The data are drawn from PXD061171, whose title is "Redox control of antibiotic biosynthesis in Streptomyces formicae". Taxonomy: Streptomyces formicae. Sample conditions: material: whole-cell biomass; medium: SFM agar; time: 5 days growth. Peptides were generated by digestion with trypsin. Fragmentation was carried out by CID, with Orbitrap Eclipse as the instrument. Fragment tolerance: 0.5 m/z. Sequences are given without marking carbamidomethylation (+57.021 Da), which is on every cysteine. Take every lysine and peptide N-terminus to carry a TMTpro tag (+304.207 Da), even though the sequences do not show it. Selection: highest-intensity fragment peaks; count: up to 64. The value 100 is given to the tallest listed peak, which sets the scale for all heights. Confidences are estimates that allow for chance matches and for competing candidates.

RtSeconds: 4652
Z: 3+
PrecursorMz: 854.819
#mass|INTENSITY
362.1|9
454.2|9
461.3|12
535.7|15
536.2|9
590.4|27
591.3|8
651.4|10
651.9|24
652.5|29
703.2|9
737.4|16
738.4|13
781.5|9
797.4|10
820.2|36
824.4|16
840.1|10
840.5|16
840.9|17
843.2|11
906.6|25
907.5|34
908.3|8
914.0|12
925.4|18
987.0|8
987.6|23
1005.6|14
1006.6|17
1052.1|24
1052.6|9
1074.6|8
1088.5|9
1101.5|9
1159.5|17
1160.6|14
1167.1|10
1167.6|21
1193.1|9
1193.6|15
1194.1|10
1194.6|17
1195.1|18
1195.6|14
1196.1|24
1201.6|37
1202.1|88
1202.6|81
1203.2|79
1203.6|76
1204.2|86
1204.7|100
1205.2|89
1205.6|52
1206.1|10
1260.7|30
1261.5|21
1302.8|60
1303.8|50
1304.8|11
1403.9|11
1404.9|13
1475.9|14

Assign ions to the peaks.
  461.3 b2
  590.4 b3
  591.3 b3 iso1
  651.9 y9^2
  737.4 b4
  824.4 b5
  906.6 y5
  907.5 b6-18
  908.3 b6-18 iso1
  914.0 y14^2
  925.4 b6
  987.0 y15^2
  1005.6 y6
  1088.5 b7
  1159.5 b8
  1160.6 b8 iso1
  1194.6 b17^2
  1260.7 b9
  1261.5 b9 iso1
  1302.8 y9
  1303.8 y9 iso1
  1403.9 y10

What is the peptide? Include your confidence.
{"GVEFSTYATPTVVGEIKR": "99%"}

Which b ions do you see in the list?
b2, b3, b4, b5, b6, b7, b8, b9 and b17.

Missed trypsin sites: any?
1, after K17.

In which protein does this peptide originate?
RNA polymerase sigma factor (KY5_5371c, A0A291QFA0), residues 140 to 157 (not unique: other genes encoding it, 1).

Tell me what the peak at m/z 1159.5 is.
You are looking at b8 at m/z 1159.5, which corresponds to the first 8 residues (GVEFSTYA), charge 1+.